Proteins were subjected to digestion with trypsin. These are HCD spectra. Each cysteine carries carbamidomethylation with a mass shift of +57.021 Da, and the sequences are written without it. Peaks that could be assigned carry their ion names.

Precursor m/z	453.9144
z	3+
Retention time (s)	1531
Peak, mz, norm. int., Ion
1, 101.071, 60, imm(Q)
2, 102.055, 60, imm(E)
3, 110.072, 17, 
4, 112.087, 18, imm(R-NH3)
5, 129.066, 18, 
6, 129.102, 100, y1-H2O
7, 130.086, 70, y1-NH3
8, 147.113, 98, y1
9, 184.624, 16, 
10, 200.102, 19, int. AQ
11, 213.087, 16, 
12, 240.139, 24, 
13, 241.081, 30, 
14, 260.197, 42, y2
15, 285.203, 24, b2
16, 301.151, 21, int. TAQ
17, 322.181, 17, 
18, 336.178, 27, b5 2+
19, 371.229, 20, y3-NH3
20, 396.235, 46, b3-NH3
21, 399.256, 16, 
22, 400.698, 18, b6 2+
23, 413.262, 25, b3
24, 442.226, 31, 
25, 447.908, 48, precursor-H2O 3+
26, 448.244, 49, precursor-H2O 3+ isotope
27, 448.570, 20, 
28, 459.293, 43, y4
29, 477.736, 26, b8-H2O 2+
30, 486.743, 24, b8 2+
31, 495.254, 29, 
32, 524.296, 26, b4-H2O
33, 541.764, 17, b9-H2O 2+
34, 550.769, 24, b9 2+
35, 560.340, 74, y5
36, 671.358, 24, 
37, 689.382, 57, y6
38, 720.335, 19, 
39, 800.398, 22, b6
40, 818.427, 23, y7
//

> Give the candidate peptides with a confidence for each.
RKQEEETAQLK, probability 0.99

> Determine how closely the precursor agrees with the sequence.
The error is +4.4 ppm relative to the theoretical m/z of 453.9124.

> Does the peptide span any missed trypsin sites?
2 (after R1 and K2).

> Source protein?
Rab GTPase-activating protein 1-like, isoform 10 (RABGAP1L, B7ZAP0), residues 77 to 87.

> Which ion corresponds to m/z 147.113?
The peak at m/z 147.113 comes from y1, that is, the last residue (K), charge 1+.